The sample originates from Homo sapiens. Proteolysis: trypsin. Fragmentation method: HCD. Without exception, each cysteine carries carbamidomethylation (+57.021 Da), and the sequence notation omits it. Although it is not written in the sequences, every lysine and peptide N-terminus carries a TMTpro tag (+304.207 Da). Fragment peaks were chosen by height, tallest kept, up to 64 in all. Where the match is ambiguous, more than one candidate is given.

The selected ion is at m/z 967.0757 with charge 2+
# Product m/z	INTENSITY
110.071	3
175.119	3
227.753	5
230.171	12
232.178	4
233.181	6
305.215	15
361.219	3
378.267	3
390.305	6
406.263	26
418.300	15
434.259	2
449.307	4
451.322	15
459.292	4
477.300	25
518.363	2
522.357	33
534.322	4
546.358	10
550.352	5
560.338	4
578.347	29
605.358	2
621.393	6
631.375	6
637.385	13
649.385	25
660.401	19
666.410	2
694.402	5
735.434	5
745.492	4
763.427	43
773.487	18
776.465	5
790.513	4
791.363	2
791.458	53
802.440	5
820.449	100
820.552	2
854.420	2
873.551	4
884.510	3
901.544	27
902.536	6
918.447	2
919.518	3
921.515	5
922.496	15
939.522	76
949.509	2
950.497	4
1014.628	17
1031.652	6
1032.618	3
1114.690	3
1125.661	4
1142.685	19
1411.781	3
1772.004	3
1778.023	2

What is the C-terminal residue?
Residue: lysine (K).

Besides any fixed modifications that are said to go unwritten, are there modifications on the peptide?
Yes, the following: deamidation on N10.

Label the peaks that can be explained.
tag ion (305.215); a1 (390.305); b1 (418.300); y1 (451.322); a2 (518.363); y2 (522.357); b2 (546.358); y3 (637.385); b3 (660.401); y4 (694.402); a4 (745.492); b4 (773.487); y5 (791.458); a5 (873.551); b5-NH3 (884.510); b5 (901.544); y6 (919.518); b6 (1014.628); a7 (1114.690); b7-NH3 (1125.661); b7 (1142.685); b10 (1411.781)

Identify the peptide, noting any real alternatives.
LQNLQLQPGN(deam)AK (confidence 99%)

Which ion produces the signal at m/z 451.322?
The annotation at m/z 451.322 is y1, which stands for the last residue (K), charge 1+.

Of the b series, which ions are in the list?
b1, b2, b3, b4, b5, b6, b7 and b10.

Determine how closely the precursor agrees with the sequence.
+4.1 ppm, based on a calculated m/z of 967.0718.

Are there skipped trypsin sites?
There are none.